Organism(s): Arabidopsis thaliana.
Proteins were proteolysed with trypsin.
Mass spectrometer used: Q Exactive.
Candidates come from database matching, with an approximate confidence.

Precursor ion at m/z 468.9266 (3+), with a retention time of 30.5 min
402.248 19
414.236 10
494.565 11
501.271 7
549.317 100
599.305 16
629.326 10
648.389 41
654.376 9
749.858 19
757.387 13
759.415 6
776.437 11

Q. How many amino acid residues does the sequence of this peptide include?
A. 12 residues in total.

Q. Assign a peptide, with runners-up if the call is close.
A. N[Deamidated]GKLSQQVFQVR [95%]

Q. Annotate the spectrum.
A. {"402.248": "y3+", "414.236": "b4+", "501.271": "b5+", "549.317": "y4+", "629.326": "b6+", "648.389": "y5+", "757.387": "b7+", "759.415": "y6-NH3+", "776.437": "y6+"}